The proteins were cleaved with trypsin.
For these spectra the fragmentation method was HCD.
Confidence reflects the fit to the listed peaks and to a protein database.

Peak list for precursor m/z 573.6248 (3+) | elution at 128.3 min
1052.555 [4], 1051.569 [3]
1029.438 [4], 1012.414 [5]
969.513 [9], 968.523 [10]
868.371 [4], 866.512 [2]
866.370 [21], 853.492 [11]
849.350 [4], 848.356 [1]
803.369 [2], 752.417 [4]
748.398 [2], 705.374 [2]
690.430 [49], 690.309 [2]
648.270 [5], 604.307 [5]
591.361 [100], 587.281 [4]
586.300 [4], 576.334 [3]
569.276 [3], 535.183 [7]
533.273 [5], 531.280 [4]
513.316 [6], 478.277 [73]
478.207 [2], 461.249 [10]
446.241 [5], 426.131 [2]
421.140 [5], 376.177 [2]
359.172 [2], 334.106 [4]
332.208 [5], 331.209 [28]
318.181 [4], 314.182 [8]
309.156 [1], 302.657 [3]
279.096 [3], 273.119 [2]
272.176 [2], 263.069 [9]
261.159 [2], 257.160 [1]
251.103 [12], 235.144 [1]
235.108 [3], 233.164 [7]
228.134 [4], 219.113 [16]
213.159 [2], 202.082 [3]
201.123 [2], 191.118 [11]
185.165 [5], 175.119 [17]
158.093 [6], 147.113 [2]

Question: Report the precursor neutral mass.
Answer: 1717.853 Da = 3 × (m/z − 1.00728).

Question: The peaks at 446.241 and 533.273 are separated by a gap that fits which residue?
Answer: They sit 87.032 apart, and that matches serine (S) (residue mass 87.032).

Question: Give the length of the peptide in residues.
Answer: The peptide is 15 residues long.

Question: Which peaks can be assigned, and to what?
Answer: y1 175.119, y3 331.209, y4 478.277, y5 591.361, y6 690.430, y7 853.492, y8 968.523, b2 219.113, b4 446.241, b5 533.273, b6 604.307, b8 866.370, b9 1029.438, y1-NH3 158.093, y2-NH3 257.160, y4-NH3 461.249, b6-H2O 586.300, b6-NH3 587.281, b8-H2O 848.356, b8-NH3 849.350, b9-NH3 1012.414, a2 191.118, VI-CO internal 185.165, NS internal 202.082, VI internal 213.159, LN internal 228.134, IF-CO internal 233.164, DY-CO internal 251.103, IF internal 261.159, M(ox)D internal 263.069, NSA internal 273.119, DY internal 279.096, IFG internal 318.181, AM(ox)D internal 334.106, SAM(ox)D internal 421.140, M(ox)DY internal 426.131

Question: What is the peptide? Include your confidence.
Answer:
1) FALNSAM(ox)DYVIFGVR	0.99

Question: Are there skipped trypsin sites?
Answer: Zero missed sites.

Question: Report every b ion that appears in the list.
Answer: b2, b4, b5, b6, b8 and b9.

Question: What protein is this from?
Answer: Uncharacterized protein (AZI87_10955, A0A162G692, Bdellovibrio bacteriovorus), residues 52 to 66; the same sequence is also encoded elsewhere (other genes: 1).